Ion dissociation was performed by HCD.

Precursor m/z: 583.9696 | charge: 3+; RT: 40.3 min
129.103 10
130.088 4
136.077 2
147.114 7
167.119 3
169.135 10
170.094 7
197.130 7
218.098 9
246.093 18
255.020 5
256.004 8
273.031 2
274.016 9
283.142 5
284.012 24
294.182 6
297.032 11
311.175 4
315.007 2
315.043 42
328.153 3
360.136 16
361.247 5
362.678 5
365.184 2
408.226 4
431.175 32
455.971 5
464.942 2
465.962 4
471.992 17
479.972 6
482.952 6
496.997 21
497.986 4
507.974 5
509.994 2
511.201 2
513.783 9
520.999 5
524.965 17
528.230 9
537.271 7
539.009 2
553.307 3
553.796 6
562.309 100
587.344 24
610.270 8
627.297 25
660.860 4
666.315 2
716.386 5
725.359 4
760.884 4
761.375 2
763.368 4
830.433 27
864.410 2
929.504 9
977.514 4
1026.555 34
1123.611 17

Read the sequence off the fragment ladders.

A neutral mass of 1748.887 Da follows from the precursor at m/z 583.9696 with charge 3+.

The y series is read from the C-terminus and starts from water plus a proton (19.018):
y1 147.114: +128.096 = K
y3 361.247: +214.133 = perhaps L/I + T (order unknown)
y5 587.344: +226.097 = perhaps E + P (order unknown)
y6 716.386: +129.042 = E
y7 830.433: +114.047 = N
y8 929.504: +99.071 = V
y9 1026.555: +97.051 = P
y10 1123.611: +97.056 = P
Interval from the last y ion to the full peptide (MH+): 626.28 = a stretch of undetermined residues

b ladder as read from the N-terminus, with a proton (1.007) as the base:
b2 246.093: +245.086 = perhaps M + N (order unknown)
b3 360.136: +114.043 = N
b4 431.175: +71.039 = A
b5 528.230: +97.055 = P
b6 627.297: +99.067 = V

Together the steps give <gap 245.086>NAPVPPVNE<gap 226.097><gap 214.133>K, with each open stretch written as its mass.

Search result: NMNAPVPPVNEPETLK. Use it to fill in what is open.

245.086: NM, 245.083 by calculation
226.097: PE, 226.095 by calculation
214.133: TL, 214.132 by calculation
The peptide's calculated mass is 1748.877 Da.

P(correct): 99%
Fragment annotation: 147.114 y1, 361.247 y3, 587.344 y5, 716.386 y6, 830.433 y7, 929.504 y8, 1026.555 y9, 513.783 y9++, 1123.611 y10, 562.309 y10++, 246.093 b2, 360.136 b3, 431.175 b4, 528.230 b5, 627.297 b6, 129.103 y1-H2O, 130.088 y1-NH3, 553.307 y10-H2O++, 553.796 y10-NH3++, 511.201 b5-NH3, 610.270 b6-NH3, 218.098 a2, 169.135 PV-CO internal, 197.130 PV internal, 283.142 NAP internal, 294.182 PVP internal, 311.175 PVN internal, 328.153 PET internal, 408.226 PPVN internal, 537.271 PPVNE internal, 666.315 PVNEPE internal